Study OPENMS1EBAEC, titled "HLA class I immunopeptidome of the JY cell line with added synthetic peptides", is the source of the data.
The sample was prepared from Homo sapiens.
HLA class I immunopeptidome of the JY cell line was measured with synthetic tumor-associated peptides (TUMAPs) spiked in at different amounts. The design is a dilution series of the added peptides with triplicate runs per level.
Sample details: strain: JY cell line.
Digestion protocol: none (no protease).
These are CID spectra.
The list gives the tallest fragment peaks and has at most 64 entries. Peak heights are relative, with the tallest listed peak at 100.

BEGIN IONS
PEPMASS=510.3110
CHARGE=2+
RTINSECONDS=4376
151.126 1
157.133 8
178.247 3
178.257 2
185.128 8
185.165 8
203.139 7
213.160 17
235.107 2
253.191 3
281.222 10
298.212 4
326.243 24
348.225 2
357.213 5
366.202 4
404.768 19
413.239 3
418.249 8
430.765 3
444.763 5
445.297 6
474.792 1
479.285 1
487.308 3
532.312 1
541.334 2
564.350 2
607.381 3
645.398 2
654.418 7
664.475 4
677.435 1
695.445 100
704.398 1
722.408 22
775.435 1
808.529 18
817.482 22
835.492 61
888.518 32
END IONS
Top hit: ALLDKLYAL
Match probability: 99%
Intensity explained: 47%; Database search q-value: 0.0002; From protein: U3 small nucleolar ribonucleoprotein protein IMP3 (IMP3, Q9NV31); Position in protein: 78-86; Neutral mass: 1018.607 Da; Residues whose order the peaks leave open: none
Assignments:
a2 157.133
b2 185.128
y2 203.139
YA internal 235.107
b3 298.212
LDK internal 357.213
y3 366.202
b4 413.239
y7++ 418.249
b8++ 444.763
y8++ 474.792
y4 479.285
b5 541.334
y5 607.381
b6 654.418
y6-H2O 704.398
y6 722.408
b7 817.482
y7 835.492
b8 888.518